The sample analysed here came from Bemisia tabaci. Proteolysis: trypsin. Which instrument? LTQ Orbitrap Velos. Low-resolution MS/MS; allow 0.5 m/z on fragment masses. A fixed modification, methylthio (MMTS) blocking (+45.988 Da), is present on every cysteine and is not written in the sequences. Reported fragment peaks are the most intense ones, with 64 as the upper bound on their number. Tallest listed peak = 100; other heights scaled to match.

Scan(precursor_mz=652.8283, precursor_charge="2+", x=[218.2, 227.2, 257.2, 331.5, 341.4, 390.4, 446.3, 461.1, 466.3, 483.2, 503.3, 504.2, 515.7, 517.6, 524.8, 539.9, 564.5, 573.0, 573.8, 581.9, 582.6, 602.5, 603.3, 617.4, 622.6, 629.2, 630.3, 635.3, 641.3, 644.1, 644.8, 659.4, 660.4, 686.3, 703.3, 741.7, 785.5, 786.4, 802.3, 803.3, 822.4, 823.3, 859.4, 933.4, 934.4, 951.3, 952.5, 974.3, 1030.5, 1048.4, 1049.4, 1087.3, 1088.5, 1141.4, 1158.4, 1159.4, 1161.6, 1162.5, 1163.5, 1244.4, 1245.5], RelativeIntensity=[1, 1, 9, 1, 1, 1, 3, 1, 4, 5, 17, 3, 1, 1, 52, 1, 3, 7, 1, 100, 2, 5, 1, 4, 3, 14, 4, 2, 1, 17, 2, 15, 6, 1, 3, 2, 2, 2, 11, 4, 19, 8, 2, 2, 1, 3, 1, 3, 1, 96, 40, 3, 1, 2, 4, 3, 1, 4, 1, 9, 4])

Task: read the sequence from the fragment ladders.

Precursor: m/z 652.8283; charge: 2+; neutral mass: 1303.642 Da.

y ladder from the C-terminus, baseline water + proton = 19.018:
y? 446.3: +427.3 = a gap of unknown composition
y? 503.3: +57.0 = G
y? 602.5: +99.2 = V
y? 659.4: +56.9 = G
y? 822.4: +163.0 = Y
y? 951.3: +128.9 = E
y? 1048.4: +97.1 = P
y? 1162.5: +114.1 = N
Last y ion to MH+: 142.1 = tentatively A + A

b ladder as read from the N-terminus, with a proton (1.007) as the base:
b? 257.2: +256.2 = tentatively K/Q + K/Q
b? 483.2: +226.0 = a gap that may be E + P, or L/I + L/I (this step gives no order)
b? 703.3: +220.1 = a gap that may be A + C(+45.99), or G + Y (this step gives no order)
b? 802.3: +99.0 = V
b? 974.3: +172.0 = a gap that may be A + T, or D + G (this step gives no order)
b? 1087.3: +113.0 = L/I
b? 1158.4: +71.1 = A
Step from the final b ion to the whole peptide (MH+ - H2O): 128.2 = K/Q

Across the two ladders, b 974.3 to the complement of y 446.3: 114.9 = D

Together the steps give <gap 142.1>NPEYGVGDLA(K/Q), with each open stretch written as its mass. L stands for leucine or isoleucine, which have the same mass.

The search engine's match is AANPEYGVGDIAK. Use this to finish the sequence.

- AA: calculated 142.074, observed 142.1
The whole peptide comes to 1303.641 Da, against 1303.642 measured.

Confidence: 99%
Fragment matches:
y11^2+: 581.9
y10: 1048.4
y10^2+: 524.8
y10 isotope: 1049.4
y8: 822.4
precursor-18^2+: 644.1
y5: 503.3
y7: 659.4
b6-17: 629.2
b8: 802.3
b3: 257.2
y8 isotope: 823.3
y11-18^2+: 573.0
y7 isotope: 660.4
y6: 602.5
b5: 483.2
b5-17: 466.3
b8 isotope: 803.3
b12: 1158.4
y12^2+: 617.4
y11: 1162.5
b6-17 isotope: 630.3
y5 isotope: 504.2
y9: 951.3
y4: 446.3
b11: 1087.3
b12 isotope: 1159.4
b7: 703.3
b10: 974.3
y9-18: 933.4
b11 isotope: 1088.5
y6 isotope: 603.3
y11 isotope: 1163.5
y9 isotope: 952.5